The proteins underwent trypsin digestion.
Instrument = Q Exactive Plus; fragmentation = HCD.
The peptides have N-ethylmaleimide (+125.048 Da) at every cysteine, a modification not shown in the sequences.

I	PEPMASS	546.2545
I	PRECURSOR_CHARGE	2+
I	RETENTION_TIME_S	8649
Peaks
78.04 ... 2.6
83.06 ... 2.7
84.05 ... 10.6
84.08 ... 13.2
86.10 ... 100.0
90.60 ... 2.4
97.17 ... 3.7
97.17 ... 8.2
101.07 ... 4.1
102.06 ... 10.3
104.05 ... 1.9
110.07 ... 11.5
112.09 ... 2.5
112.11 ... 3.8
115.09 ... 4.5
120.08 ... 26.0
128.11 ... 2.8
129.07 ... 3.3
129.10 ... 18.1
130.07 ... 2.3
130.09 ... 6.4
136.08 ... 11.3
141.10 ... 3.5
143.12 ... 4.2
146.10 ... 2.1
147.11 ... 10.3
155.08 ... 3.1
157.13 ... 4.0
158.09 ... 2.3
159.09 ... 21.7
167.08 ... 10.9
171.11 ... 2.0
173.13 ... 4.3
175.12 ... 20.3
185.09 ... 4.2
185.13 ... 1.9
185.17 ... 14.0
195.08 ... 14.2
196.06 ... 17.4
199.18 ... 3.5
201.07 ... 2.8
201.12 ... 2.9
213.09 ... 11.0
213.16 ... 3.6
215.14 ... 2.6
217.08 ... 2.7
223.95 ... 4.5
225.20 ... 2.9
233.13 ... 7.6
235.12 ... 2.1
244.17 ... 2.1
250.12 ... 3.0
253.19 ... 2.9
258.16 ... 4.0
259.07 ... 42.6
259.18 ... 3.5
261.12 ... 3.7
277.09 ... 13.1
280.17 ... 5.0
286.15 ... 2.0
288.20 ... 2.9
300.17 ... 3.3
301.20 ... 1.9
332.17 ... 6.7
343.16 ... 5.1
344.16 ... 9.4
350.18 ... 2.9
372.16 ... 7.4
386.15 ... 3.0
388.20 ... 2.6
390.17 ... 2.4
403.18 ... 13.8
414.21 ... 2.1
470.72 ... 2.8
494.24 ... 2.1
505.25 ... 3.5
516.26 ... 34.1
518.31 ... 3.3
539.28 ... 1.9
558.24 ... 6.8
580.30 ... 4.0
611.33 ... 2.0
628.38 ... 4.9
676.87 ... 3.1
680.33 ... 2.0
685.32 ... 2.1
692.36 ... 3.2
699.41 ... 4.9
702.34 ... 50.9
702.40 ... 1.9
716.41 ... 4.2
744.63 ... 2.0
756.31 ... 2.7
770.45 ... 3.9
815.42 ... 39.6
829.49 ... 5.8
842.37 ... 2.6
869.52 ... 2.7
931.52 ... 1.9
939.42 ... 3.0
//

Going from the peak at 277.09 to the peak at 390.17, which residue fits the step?
For a gap of 113.08, the match is leucine or isoleucine (L/I), with residue mass 113.08.

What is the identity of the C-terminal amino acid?
Arginine, R.

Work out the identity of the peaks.
175.12 y1; 403.18 y2; 516.26 y3; 702.34 y4; 815.42 y5; 277.09 b2; 390.17 b3; 158.09 y1-NH3; 386.15 y2-NH3; 685.32 y4-NH3; 343.16 y4-NH3(2+); 213.09 b2-CH4SO; 259.07 b2-H2O; 372.16 b3-H2O; 558.24 b4-H2O; 102.06 a1; 300.17 int IW; 84.05 imm E-H2O; 86.10 imm L/I; 104.05 imm M; 112.09 imm R-NH3; 159.09 imm W

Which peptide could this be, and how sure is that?
EM(ox)IWLCR [99%]

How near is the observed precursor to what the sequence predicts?
The error is +0.4 ppm relative to the theoretical m/z of 546.2543.

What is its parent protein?
Gem-associated protein 5 (rig, Q86BY9), residues 538 to 544.

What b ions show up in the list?
b2 and b3.